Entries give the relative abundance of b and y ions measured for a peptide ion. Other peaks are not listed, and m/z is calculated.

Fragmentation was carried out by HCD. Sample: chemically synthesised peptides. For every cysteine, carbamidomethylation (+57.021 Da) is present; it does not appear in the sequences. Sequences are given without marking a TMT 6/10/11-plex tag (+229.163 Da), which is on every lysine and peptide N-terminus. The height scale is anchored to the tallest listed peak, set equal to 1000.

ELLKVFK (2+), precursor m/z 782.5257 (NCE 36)
359.213; 750 b1
376.276; 810 y1
472.297; 530 b2
521.357; 190 b5^2
523.344; 760 y2
585.381; 450 b3
603.423; 1000 y6^2
622.413; 520 y3
942.639; 810 b4
979.670; 470 y4
1041.707; 460 b5
1092.755; 270 y5
1188.776; 290 b6
1205.839; 510 y6

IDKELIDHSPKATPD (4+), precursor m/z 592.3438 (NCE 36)
231.098; 270 y2
332.145; 40 y3
343.254; 10 b1
408.273; 10 b3^2
429.250; 10 y6^2
458.281; 50 b2
472.794; 90 b4^2
474.950; 210 b8^3
503.961; 200 b9^3
529.337; 160 b5^2
536.312; 20 b10^3
585.879; 110 b6^2
643.392; 1000 b7^2
655.398; 50 b11^3
679.077; 40 b12^3
711.922; 70 b8^2
712.759; 60 b13^3
755.438; 40 b9^2
760.440; 20 y5
857.493; 110 y6
944.525; 30 y7
1285.777; 10 b7

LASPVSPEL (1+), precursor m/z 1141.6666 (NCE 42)
132.102; 10 y1
261.145; 20 y2
343.254; 1000 b1
358.197; 140 y3
414.291; 850 b2
445.229; 30 y4
501.323; 660 b3
598.376; 50 b4
697.445; 100 b5
784.477; 30 b6

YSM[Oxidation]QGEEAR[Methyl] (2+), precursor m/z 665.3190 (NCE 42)
189.135; 760 y1
260.172; 1000 y2
389.214; 240 y3
393.234; 390 b1
480.266; 260 b2
518.257; 40 y4
575.278; 120 y5
627.301; 70 b3
703.337; 110 y6
812.381; 40 b5

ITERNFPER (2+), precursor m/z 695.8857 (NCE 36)
175.119; 1000 y1
343.254; 192 b1
401.214; 154 y3
409.717; 77 y6^2
422.248; 77 b5^2
444.302; 77 b2
495.782; 38 b6^2
548.283; 115 y4
573.345; 192 b3
608.830; 346 b8^2
662.326; 154 y5
729.446; 77 b4
818.427; 115 y6
843.489; 77 b5
990.557; 77 b6
1048.517; 77 y8
1216.652; 577 b8

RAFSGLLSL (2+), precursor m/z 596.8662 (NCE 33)
132.102; 120 y1
219.134; 560 y2
332.218; 60 y3
346.208; 20 b4^2
374.719; 90 b5^2
386.271; 30 b1
431.261; 510 b6^2
487.803; 1000 b7^2
531.319; 830 b8^2
604.377; 20 b3
691.409; 10 b4
748.430; 60 b5
861.514; 300 b6
974.598; 200 b7
1061.630; 40 b8

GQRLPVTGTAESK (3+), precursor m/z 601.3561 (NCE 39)
232.158; 23 y2^2
286.179; 862 b3^2
287.192; 103 b1
342.721; 161 b4^2
376.276; 460 y1
391.248; 149 b5^2
415.250; 126 b2
440.782; 184 b6^2
461.756; 11 y7^2
463.308; 1000 y2
491.306; 149 b7^2
519.817; 172 b8^2
559.816; 34 y9^2
570.340; 356 b9^2
571.351; 149 b3
592.350; 667 y3
605.859; 218 b10^2
663.387; 425 y4
670.380; 333 b11^2
684.435; 57 b4
694.409; 23 y11^2
713.896; 103 b12^2
758.438; 23 y12^2
764.435; 149 y5
781.488; 11 b5
821.457; 264 y6
880.557; 46 b6
922.504; 264 y7
981.604; 23 b7
1021.573; 57 y8
1038.626; 23 b8
1118.625; 126 y9
1139.673; 23 b9
1210.711; 23 b10
1231.710; 23 y10
1339.753; 46 b11
1426.785; 11 b12

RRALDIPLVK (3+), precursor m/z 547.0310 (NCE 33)
271.690; 10 b2^2
343.244; 40 y4^2
363.750; 10 b4^2
376.276; 120 y1
421.264; 1000 b5^2
475.344; 70 y2
477.806; 150 b6^2
526.332; 60 b7^2
582.874; 30 b8^2
588.428; 30 y3
627.411; 10 y9^2
632.409; 20 b9^2
685.481; 220 y4
798.565; 230 y5
841.521; 20 b5

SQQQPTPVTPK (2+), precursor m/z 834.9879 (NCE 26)
317.202; 70 b1
376.276; 60 y1
445.261; 130 b2
473.328; 1000 y2
573.319; 240 b3
574.376; 340 y3
676.890; 20 y10^2
701.378; 830 b4
770.497; 400 y5
798.431; 20 b5
899.478; 350 b6
968.598; 700 y7
1095.600; 260 b8
1196.647; 500 b9
1224.715; 40 y9

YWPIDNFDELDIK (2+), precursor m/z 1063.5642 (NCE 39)
376.276; 370 y1
393.234; 1000 b1
489.360; 610 y2
579.313; 440 b2
604.387; 150 y3
676.366; 50 b3
717.471; 100 y4
789.450; 50 b4
846.513; 150 y5
904.477; 160 b5
961.540; 70 y6
1018.520; 40 b6
1108.609; 50 y7
1165.588; 10 b7
1222.652; 90 y8
1280.615; 50 b8
1337.679; 50 y9
1409.657; 20 b9
1450.763; 20 y10
1547.815; 100 y11
1637.769; 40 b11
1733.895; 20 y12

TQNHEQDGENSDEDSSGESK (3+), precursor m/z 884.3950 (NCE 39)
331.218; 210 b1
355.693; 380 b4^2
376.276; 260 y1
420.214; 620 b5^2
459.276; 200 b2
463.308; 900 y2
484.243; 310 b6^2
541.757; 730 b7^2
570.268; 580 b8^2
573.319; 640 b3
592.350; 190 y3
634.789; 610 b9^2
635.286; 440 y10^2
649.372; 760 y4
691.810; 370 b10^2
710.378; 770 b4
735.326; 200 b11^2
736.404; 830 y5
792.840; 300 b12^2
823.436; 1000 y6
839.421; 450 b5
938.463; 500 y7
967.479; 170 b6
1067.505; 270 y8
1082.506; 380 b7

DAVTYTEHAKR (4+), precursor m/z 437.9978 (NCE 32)
175.119; 230 y1
247.496; 30 y4^3
266.692; 20 y2^2
302.211; 30 y3^2
345.197; 240 b1
370.740; 260 y4^2
416.234; 980 b2
435.261; 230 y5^2
485.785; 1000 y6^2
515.303; 620 b3
567.317; 970 y7^2
616.350; 290 b4
617.841; 890 y8^2
779.414; 30 b5

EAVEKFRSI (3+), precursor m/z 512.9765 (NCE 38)
132.102; 110 y1
219.134; 180 y2
359.213; 220 b1
375.235; 60 y3
430.250; 400 b2
504.806; 40 y6^2
508.313; 1000 b5^2
522.303; 40 y4
529.318; 290 b3
554.340; 90 y7^2
581.847; 390 b6^2
589.858; 440 y8^2
658.361; 190 b4

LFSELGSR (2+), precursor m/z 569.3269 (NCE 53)
175.119; 940 y1
262.151; 100 y2
319.172; 210 y3
343.254; 890 b1
398.203; 30 y7^2
432.257; 730 y4
490.323; 590 b2
561.299; 80 y5
577.355; 710 b3
648.331; 200 y6
706.397; 1000 b4
795.400; 360 y7
819.481; 120 b5
876.503; 90 b6